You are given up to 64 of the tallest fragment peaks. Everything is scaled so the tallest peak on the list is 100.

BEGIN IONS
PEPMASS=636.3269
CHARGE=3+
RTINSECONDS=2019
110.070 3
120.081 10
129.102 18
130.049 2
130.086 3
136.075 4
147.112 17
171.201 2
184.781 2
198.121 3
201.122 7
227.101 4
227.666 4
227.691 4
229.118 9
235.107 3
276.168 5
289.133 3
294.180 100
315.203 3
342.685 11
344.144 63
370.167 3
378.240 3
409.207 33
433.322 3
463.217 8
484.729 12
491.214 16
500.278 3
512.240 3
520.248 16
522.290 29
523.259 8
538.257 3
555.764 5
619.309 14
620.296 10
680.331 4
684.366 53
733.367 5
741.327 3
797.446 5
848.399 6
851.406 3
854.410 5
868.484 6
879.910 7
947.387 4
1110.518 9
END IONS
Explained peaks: 129.102 y1-H2O, 130.086 y1-NH3, 147.112 y1, 201.122 y2-NH3, 289.133 b2, 315.203 y3, 342.685 y7++, 484.729 b8++, 500.278 y5, 520.248 b9++, 538.257 int. PSANPA, 555.764 b10++, 684.366 y7, 741.327 b6, 797.446 y8, 854.410 b7, 868.484 y9, 1110.518 b10
Rank 1: C[Carbamidomethyl]KPEPELNAAIPSANPAK (99%)
PTMs: carbamidomethylation on C1
Bond coverage: 10 of 17
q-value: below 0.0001
Protein match: Programmed cell death 6-interacting protein (PDCD6IP, Q8WUM4)
Residues: 524-541
Protein's organism: Homo sapiens
Neutral mass: 1905.959 Da
Specificity: one end was not made by the enzyme
Order not shown by the fragments: C1-K2, P3-E6, P12-S13, A14-N15, P16-A17

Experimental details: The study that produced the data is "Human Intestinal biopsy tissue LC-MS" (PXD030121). Taxon: Homo sapiens. Experimental condition: material: colon biopsy tissue; clinical group: severe ulcerative colitis; treatment: none (no infliximab history). Digested with trypsin. Mass spectrometer Orbitrap Exploris 480, fragmentation HCD.